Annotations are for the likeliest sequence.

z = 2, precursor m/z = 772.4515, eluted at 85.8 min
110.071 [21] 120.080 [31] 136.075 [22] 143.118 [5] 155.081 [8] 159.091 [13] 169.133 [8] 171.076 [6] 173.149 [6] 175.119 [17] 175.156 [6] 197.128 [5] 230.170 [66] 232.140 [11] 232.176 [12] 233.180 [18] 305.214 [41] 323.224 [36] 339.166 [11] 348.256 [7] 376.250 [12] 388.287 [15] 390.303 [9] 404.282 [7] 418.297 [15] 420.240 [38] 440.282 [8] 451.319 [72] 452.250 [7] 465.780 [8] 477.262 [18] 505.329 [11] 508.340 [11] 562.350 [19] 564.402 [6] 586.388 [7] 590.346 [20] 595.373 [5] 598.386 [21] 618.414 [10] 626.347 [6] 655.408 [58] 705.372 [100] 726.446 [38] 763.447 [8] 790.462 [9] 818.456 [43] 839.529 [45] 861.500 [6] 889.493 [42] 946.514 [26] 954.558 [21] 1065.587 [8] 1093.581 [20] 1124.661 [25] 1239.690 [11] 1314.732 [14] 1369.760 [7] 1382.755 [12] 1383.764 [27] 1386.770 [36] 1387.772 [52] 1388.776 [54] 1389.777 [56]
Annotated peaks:
ion	m/z
Imm-F	120.080
cleaved tag	305.214
b1	420.240
y1	451.319
b2	477.262
a3	562.350
b3	590.346
y2	598.386
y3	655.408
b4	705.372
y4	726.446
prec-18^2+	763.447
a5	790.462
b5	818.456
y5	839.529
a6	861.500
b6	889.493
b7	946.514
y6	954.558
a8	1065.587
b8	1093.581
y8	1124.661
Proposed peptides:
1) [+304.2071]-DGIDLAGFK[+304.2071] (very strong)
Mods: a TMTpro tag on the N-terminus and a TMTpro tag on K9
Chemical formula: C58[13C]14H116N12[15N]4O20
Calculated mass: 1542.8903 Da
Bonds covered: 8 of 8
Neutral mass: 1542.888 Da

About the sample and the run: Taxon: Homo sapiens. The proteins underwent trypsin digestion. The peptide ions were fragmented by HCD; the mass spectrometer was Orbitrap Exploris 480.